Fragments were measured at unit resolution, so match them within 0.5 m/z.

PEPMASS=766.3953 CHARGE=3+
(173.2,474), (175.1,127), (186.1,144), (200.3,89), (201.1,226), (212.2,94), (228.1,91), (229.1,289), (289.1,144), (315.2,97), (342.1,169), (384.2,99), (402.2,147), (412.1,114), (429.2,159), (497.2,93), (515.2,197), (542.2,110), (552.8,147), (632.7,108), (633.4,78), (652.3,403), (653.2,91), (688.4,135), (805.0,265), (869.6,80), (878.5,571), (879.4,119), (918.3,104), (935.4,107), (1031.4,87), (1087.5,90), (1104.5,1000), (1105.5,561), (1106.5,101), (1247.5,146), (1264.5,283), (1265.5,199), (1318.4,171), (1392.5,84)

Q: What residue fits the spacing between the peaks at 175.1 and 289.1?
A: Difference 114.0, in line with asparagine (N) (residue mass 114.0).

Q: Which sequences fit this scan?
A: SINNIFSEQC(+57.02)PELLHLINR (very high)

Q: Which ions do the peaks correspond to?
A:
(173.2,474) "a2", (175.1,127) "y1", (186.1,144) "unassigned", (200.3,89) "unassigned", (201.1,226) "b2", (212.2,94) "unassigned", (228.1,91) "unassigned", (229.1,289) "unassigned", (289.1,144) "y2", (315.2,97) "b3", (342.1,169) "unassigned", (384.2,99) "y3-H2O", (402.2,147) "y3", (412.1,114) "b4-NH3", (429.2,159) "b4", (497.2,93) "y4-H2O", (515.2,197) "y4", (542.2,110) "b5", (552.8,147) "y9++", (632.7,108) "y10++", (633.4,78) "unassigned", (652.3,403) "y5", (653.2,91) "y5 iso1", (688.4,135) "unassigned", (805.0,265) "y13++", (869.6,80) "y14-H2O++", (878.5,571) "y7", (879.4,119) "y7 iso1", (918.3,104) "unassigned", (935.4,107) "y15++", (1031.4,87) "unassigned", (1087.5,90) "unassigned", (1104.5,1000) "y9", (1105.5,561) "unassigned", (1106.5,101) "unassigned", (1247.5,146) "unassigned", (1264.5,283) "y10", (1265.5,199) "y10 iso1", (1318.4,171) "unassigned", (1392.5,84) "unassigned"

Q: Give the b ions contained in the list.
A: b2, b3, b4 and b5.

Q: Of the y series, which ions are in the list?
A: y1, y2, y3, y4, y5, y7, y9, y10, y13 and y15.

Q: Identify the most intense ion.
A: The signal at m/z 1104.5 is annotated y9: the last 9 residues (PELLHLINR), charge 1+.